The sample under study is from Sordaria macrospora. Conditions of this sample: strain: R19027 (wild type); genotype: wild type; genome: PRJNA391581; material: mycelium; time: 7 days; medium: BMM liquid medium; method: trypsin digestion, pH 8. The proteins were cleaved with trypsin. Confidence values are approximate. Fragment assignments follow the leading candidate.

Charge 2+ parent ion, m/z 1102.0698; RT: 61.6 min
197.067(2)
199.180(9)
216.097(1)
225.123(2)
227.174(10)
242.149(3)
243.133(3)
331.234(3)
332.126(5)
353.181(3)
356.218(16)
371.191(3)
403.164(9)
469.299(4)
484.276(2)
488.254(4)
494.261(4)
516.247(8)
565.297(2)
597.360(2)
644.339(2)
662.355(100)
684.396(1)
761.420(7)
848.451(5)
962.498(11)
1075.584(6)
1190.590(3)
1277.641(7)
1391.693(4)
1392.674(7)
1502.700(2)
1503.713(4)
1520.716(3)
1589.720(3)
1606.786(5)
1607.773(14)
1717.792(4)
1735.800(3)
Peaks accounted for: a2 (199.180), int. QS (216.097), int. IE-H2O (225.123), b2 (227.174), int. LQ (242.149), int. IE (243.133), y3 (331.234), int. PAM[+31.9898] (332.126), int. ELQ-H2O (353.181), b3 (356.218), int. ELQ (371.191), int. PAM[+31.9898]A (403.164), b4 (469.299), int. IELQ (484.276), y4 (494.261), int. PAM[+31.9898]AL (516.247), y5 (565.297), b5 (597.360), y6 (662.355), b6 (684.396), y7 (761.420), y8 (848.451), y9 (962.498), y10 (1075.584), y11 (1190.590), y12 (1277.641), y13 (1391.693), y14-NH3 (1502.700), y14-NH3 M+1 (1503.713), y15-NH3 (1589.720), y15 (1606.786), y16-NH3 (1717.792)
Top candidate: LIELQSQNSDINSVPAM[+31.9898]ALK - 0.90
Chemical formula: C93H159N25O34S; Theoretical neutral mass: 2202.1202 Da; Mass error: +2.2 ppm; Matched intensity: 88%; Bond coverage: 16 of 19; Protein: TATA-binding protein interacting (TIP20) domain-containing protein (SMACR_07972, A0A8S8ZMD9); Protein positions: 100-119; Protein's organism: Sordaria macrospora; Precursor neutral mass: 2202.125 Da; Stretches of unproven order: A18-K20